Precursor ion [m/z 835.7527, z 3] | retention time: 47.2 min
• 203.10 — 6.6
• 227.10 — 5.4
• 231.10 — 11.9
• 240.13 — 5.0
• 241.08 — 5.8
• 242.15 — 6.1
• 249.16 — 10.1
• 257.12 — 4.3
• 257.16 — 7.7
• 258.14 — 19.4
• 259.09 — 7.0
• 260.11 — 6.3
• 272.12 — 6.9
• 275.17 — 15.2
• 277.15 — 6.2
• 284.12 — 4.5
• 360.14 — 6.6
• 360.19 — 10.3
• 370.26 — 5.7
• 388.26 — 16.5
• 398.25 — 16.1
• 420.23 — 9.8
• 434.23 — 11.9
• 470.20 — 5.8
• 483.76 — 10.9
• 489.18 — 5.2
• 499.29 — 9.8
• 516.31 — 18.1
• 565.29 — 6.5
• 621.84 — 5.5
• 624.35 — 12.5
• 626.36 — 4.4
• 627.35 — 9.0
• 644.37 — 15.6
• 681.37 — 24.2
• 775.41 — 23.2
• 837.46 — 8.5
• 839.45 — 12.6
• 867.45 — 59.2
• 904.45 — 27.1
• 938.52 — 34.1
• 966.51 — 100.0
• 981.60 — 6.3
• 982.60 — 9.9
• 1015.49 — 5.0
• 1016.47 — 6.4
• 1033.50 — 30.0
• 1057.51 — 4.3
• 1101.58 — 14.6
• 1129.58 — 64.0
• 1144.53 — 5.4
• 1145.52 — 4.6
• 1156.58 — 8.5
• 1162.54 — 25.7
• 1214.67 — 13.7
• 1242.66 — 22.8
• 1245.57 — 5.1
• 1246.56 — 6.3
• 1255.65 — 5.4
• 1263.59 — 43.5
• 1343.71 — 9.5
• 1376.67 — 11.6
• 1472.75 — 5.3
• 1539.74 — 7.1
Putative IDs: {"RQLPEGWVYLTEEEMQQLQK": "99%"}
Monoisotopic mass: 2504.2370 Da; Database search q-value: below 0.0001; From protein: Mitochondrial respiratory chain complexes assembly protein rca1-like protein (CTHT_0029080, G0S820); Protein positions: 70-89; Organism: Chaetomium thermophilum; Precursor neutral mass: 2504.236 Da; Stretches of unproven order: R1-L3, P4-E5, Q19-K20
What each peak is: {"y2 +QK": 275.17, "y3 +L": 388.26, "y4 +Q": 516.31, "y5 +Q": 644.37, "y6 +M": 775.41, "y7 +E": 904.45, "y8 +E": 1033.50, "y9 +E": 1162.54, "y10 +T": 1263.59, "y11 +L": 1376.67, "y12 +Y": 1539.74, "b3 +RQL": 398.25, "b5 +PE": 624.35, "b6 +G": 681.37, "b7 +W": 867.45, "b7^2+": 434.23, "b8 +V": 966.51, "b8^2+": 483.76, "b9 +Y": 1129.58, "b9^2+": 565.29, "b10 +L": 1242.66, "b10^2+": 621.84, "b11 +T": 1343.71, "b12 +E": 1472.75, "y2-H2O": 257.16, "y2-NH3": 258.14, "y4-NH3": 499.29, "y5-NH3": 627.35, "y8-H2O": 1015.49, "y8-NH3": 1016.47, "y9-H2O": 1144.53, "y9-NH3": 1145.52, "y10-H2O": 1245.57, "y10-NH3": 1246.56, "a3": 370.26, "a7": 839.45, "a8": 938.52, "a9": 1101.58, "a10": 1214.67, "int TE-CO": 203.10, "int PE": 227.10, "int TE": 231.10, "int EE-H2O": 241.08, "int QL": 242.15, "int YL-CO": 249.16, "int QQ": 257.12, "int EE": 259.09, "int MQ": 260.11, "int YL": 277.15, "int PEG": 284.12, "int TEE": 360.14, "int PEGW": 470.20, "int TEEE": 489.18}
Probable second peptide in the scan: AAEAAGDLFEYLVVTDQPEDKPK/3 at m/z 836.08, with b3 272.12, y9 1057.51, y10 1156.58, y11 1255.65

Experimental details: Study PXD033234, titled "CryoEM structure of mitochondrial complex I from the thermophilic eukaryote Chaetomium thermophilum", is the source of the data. The sample was prepared from Thermochaetoides thermophila. Sample details: material: purified mitochondrial complex I. The peptides come from proteins digested with trypsin. Acquired on Orbitrap Fusion Lumos with HCD.